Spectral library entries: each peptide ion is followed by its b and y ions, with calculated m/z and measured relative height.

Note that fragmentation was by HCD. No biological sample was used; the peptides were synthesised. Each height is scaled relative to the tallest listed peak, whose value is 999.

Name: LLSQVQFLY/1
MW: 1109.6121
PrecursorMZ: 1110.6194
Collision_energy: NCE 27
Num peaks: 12
182.081 30 y1
227.175 210 b2
295.165 100 y2
314.207 60 b3
442.266 370 b4
541.334 669 b5
570.292 310 y4
669.393 509 b6
797.419 30 y6
816.461 999 b7
929.545 390 b8
997.535 10 y8

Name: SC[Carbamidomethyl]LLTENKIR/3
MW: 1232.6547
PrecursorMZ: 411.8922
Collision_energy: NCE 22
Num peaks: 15
175.119 20 y1
248.070 250 b2
265.674 40 y4^2
288.203 20 y2
330.195 10 y5^2
361.154 40 b3
380.719 200 y6^2
416.298 10 y3
437.261 380 y7^2
493.803 999 y8^2
530.341 40 y4
573.819 150 y9^2
659.383 40 y5
760.431 110 y6
873.515 10 y7

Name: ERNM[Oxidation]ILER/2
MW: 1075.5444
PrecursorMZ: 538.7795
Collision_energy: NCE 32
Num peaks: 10
175.119 999 y1
286.151 90 b2
304.162 160 y2
400.194 40 b3
417.246 180 y3
474.258 529 y7^2
660.313 90 b5
773.397 130 b6
791.408 140 y6
902.440 350 b7

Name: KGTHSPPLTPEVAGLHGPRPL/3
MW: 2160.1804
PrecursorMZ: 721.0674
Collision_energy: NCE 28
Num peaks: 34
132.102 55 y1
229.155 111 y2
338.698 333 y6^2
353.188 111 b7^2
409.730 166 b8^2
423.751 166 y8^2
424.230 166 b4
459.269 166 y9^2
460.253 333 b9^2
482.309 166 y4
508.804 222 y10^2
511.262 389 b5
539.330 721 y5
573.301 333 b11^2
621.851 888 y12^2
622.835 278 b12^2
658.354 166 b13^2
672.375 111 y13^2
676.389 555 y6
686.865 222 b14^2
743.407 111 b15^2
777.444 111 y15^2
789.473 111 y7
811.936 166 b16^2
818.452 222 b8
825.970 999 y16^2
840.447 111 b17^2
846.494 500 y8
869.486 111 y17^2
917.532 444 y9
919.500 555 b9
1016.600 111 y10
1145.595 166 b11
1242.695 278 y12

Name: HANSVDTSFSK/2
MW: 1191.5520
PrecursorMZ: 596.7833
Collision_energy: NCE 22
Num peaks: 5
209.103 999 b2
569.293 333 y5
624.274 333 b6
984.463 999 y9
1055.500 333 y10

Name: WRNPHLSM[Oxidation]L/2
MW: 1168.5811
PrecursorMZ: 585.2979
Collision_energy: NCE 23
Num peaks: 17
279.137 270 y2
343.188 100 b2
346.175 60 b5^2
366.169 659 y3
402.717 100 b6^2
446.233 220 b7^2
457.231 170 b3
479.253 280 y4
492.258 40 y8^2
519.751 999 b8^2
554.283 50 b4
616.312 80 y5
691.342 480 b5
713.365 140 y6
804.426 879 b6
827.408 120 y7
891.458 240 b7

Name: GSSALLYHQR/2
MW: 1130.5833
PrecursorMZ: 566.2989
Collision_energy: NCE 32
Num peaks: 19
145.061 50 b2
175.119 110 y1
232.093 40 b3
303.130 200 b4
303.178 180 y2
358.696 100 y5^2
415.238 170 y6^2
416.214 150 b5
440.236 390 y3
450.756 120 y7^2
494.272 170 y8^2
529.298 40 b6
537.788 50 y9^2
603.300 979 y4
716.384 999 y5
829.468 500 y6
900.505 150 y7
957.479 10 b9
987.537 90 y8

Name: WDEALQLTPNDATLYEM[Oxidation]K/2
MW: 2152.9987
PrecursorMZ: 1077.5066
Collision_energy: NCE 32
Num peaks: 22
147.113 81 y1
294.148 483 y2
302.114 902 b2
423.191 322 y3
431.156 935 b3
502.193 999 b4
586.254 806 y4
599.276 81 y10^2
615.277 564 b5
699.338 403 y5
743.336 322 b6
800.386 274 y6
856.420 210 b7
871.423 242 y7
957.468 81 b8
986.450 97 y8
1100.493 113 y9
1197.546 999 y10
1298.593 483 y11
1411.677 193 y12
1539.736 81 y13
1652.820 48 y14

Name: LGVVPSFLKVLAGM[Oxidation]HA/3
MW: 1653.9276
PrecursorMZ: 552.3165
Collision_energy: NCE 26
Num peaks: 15
171.113 80 b2
227.114 20 y2
270.181 250 b3
369.250 90 b4
431.171 30 y4
502.208 50 y5
551.807 20 y10^2
595.324 20 y11^2
615.292 30 y6
643.850 999 y12^2
693.384 330 y13^2
714.360 20 y7
742.918 140 y14^2
771.429 370 y15^2
842.455 10 y8

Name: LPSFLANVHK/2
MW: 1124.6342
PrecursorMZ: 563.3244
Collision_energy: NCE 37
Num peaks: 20
147.113 230 y1
211.144 350 b2
284.172 999 y2
298.176 140 b3
341.206 40 y6^2
383.240 220 y3
414.740 60 y7^2
445.245 160 b4
458.256 60 y8^2
490.272 30 b9^2
497.283 280 y4
506.782 420 y9^2
568.320 779 y5
629.366 20 b6
681.404 569 y6
743.409 40 b7
828.473 509 y7
842.477 20 b8
915.505 959 y8
1012.557 160 y9

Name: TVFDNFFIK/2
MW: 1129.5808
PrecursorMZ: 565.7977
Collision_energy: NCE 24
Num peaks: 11
147.113 30 y1
201.123 330 b2
260.197 10 y2
348.192 10 b3
407.265 20 y3
465.740 90 y7^2
515.274 20 y8^2
668.377 50 y5
783.404 100 y6
930.472 999 y7
1029.540 10 y8

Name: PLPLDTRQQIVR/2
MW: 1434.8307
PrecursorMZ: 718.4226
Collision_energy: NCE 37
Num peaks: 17
175.119 609 y1
211.144 270 b2
274.187 60 y2
387.271 40 y3
400.248 30 y6^2
450.772 999 y7^2
508.286 50 y8^2
515.330 30 y4
613.354 579 y10^2
643.389 140 y5
669.896 140 y11^2
793.457 40 b7
900.537 80 y7
1049.574 30 b9
1162.658 50 b10
1225.701 40 y10
1261.726 50 b11

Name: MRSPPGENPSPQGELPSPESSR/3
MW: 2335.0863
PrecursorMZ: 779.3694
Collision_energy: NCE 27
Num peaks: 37
175.119 31 y1
262.151 10 y2
288.149 71 b2
349.183 31 y3
375.181 51 b3
378.179 10 b7^2
380.185 153 y7^2
435.200 82 b8^2
436.727 61 y8^2
483.727 82 b9^2
527.243 122 b10^2
575.278 112 y5
575.769 20 b11^2
626.308 10 b6
639.798 61 b12^2
642.315 764 y12^2
662.310 51 y6
668.309 51 b13^2
732.830 224 b14^2
734.357 153 y14^2
755.350 122 b7
759.363 999 y7
789.372 235 b15^2
791.379 41 y15^2
869.393 398 b8
872.447 153 y8
932.937 20 y18^2
981.464 41 y19^2
1001.490 41 y9
1024.980 20 y20^2
1053.478 489 b10
1058.511 184 y10
1186.570 51 y11
1283.623 387 y12
1370.655 20 y13
1464.654 20 b14
1577.738 51 b15

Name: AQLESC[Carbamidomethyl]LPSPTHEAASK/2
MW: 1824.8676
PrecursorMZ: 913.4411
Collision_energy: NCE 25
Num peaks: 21
147.113 20 y1
200.103 190 b2
234.145 40 y2
305.182 40 y3
313.187 90 b3
376.219 40 y4
442.230 60 b4
529.262 30 b5
642.321 30 y6
689.292 40 b6
757.351 130 y14^2
802.376 200 b7
813.893 280 y15^2
840.421 160 y8
1024.506 999 y10
1137.590 190 y11
1297.620 100 y12
1384.653 180 y13
1450.663 40 b13
1513.695 140 y14
1626.779 50 y15